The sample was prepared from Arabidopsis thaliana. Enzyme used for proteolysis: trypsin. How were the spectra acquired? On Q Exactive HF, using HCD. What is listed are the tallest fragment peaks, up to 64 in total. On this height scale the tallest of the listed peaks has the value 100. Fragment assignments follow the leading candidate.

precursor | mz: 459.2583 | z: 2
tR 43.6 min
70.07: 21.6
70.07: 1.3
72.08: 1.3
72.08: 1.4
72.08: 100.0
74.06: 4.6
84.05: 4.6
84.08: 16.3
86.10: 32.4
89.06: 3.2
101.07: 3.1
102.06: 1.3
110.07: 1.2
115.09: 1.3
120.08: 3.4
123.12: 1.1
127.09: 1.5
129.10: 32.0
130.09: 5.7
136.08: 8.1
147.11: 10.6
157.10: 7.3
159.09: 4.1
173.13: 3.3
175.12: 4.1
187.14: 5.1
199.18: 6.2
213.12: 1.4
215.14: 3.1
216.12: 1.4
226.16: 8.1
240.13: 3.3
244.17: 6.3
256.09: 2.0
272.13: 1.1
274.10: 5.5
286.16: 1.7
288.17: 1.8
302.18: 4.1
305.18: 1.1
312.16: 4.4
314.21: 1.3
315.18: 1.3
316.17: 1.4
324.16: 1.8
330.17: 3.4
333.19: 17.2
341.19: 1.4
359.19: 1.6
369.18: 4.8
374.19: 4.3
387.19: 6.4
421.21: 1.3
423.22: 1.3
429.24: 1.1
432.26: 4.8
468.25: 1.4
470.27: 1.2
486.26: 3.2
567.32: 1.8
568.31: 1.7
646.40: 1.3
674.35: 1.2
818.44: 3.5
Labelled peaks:
147.11: y1 +K
333.19: y2 +W
432.26: y3 +V
646.40: y5 +TL
818.44: y7 +GD
157.10: b2 +VG
272.13: b3 +D
486.26: b5 +TL
130.09: y1-NH3
316.17: y2-NH3
315.18: y5-NH3^2+
468.25: b5-H2O
567.32: b6-H2O
129.10: a2
187.14: internal TL-CO
215.14: internal TL
256.09: internal GDT-H2O
274.10: internal GDT
286.16: internal VW
312.16: internal DTL-H2O
314.21: internal TLV
330.17: internal DTL
387.19: internal GDTL
429.24: internal DTLV
72.08: V immonium
74.06: T immonium
84.08: K-NH3 immonium
86.10: L/I immonium
159.09: W immonium
Best match: VGDTLVWK [very strong]
Calculated mass: 916.5018 Da
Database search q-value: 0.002
Protein: Early nodulin-like protein 13 (ENODL13, Q8LC95)
Protein's organism: Arabidopsis thaliana
Residues the ladder does not order: T4-L5